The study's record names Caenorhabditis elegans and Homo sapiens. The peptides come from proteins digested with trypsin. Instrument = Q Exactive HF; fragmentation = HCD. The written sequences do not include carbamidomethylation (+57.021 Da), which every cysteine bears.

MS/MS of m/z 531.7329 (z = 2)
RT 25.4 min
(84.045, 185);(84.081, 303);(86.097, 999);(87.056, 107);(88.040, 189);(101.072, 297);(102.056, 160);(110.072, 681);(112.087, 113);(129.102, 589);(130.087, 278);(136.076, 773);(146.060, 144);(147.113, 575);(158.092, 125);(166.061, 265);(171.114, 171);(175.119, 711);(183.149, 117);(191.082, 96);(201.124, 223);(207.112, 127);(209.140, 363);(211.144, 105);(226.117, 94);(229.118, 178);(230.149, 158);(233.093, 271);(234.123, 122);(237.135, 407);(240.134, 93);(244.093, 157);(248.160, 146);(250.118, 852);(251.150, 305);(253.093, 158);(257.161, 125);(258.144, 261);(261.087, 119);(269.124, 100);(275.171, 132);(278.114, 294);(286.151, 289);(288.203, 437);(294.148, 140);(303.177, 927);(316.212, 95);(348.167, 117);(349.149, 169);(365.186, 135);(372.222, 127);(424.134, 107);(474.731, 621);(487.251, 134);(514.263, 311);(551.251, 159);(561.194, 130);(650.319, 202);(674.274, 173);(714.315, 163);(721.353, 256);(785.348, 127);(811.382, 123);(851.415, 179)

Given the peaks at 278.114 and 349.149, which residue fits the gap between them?
Measured gap 71.035 versus residue mass 71.037: a match to alanine (A).

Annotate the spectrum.
y(1) +K 147.113; y(2) +M(+15.99) 294.148; y(3) +A 365.186; y(5) +GE 551.251; y(6) +Y 714.315; y(7) +A 785.348; b(2) +NY 278.114; b(3) +A 349.149; y(1)-18 129.102; y(1)-17 130.087; y(2)-64 230.149; y(5)-64 487.251; y(6)-64 650.319; y(7)-64 721.353; b(2)-17 261.087; a(1) 87.056; a(2) 250.118; immonium E-18 84.045; immonium K-17 84.081; immonium E 102.056; immonium Y 136.076

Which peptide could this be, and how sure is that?
  NYAYGEAM(+15.99)K (prob. 99%)